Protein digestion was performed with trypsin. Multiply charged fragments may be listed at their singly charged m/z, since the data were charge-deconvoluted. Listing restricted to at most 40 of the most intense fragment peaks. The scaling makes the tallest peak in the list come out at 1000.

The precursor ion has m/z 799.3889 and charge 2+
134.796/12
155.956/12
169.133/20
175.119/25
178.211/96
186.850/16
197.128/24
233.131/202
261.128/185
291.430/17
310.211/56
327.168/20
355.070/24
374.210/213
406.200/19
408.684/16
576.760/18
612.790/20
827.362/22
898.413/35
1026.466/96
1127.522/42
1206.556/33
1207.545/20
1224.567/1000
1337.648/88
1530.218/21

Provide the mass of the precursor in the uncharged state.
The neutral mass is 1596.763 Da, from (m/z − 1.00728) × 2.

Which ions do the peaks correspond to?
175.119 = y1+ +R, 827.362 = y7+, 898.413 = y8+ +A, 1026.466 = y10+ +GA, 1127.522 = y11+ +T, 1224.567 = y12+ +P, 612.790 = y12++, 1337.648 = y13+ +L, 261.128 = b2+ +M(ox)I, 374.210 = b3+ +L, 1206.556 = y12-H2O+, 1207.545 = y12-NH3+, 197.128 = b2-CH4SO+, 310.211 = b3-CH4SO+, 233.131 = a2+, 327.168 = internal PTGA

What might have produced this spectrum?
M(ox)ILPTGAASFSEAMR
Match probability: 0.99
Alternative assignments: none

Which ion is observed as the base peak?
For m/z 1224.567, the assignment is y12+: the last 12 residues (PTGAASFSEAMR), charge 1+.

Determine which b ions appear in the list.
b2 and b3.

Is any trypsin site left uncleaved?
Zero.

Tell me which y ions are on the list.
y1, y7, y8, y10, y11, y12 and y13.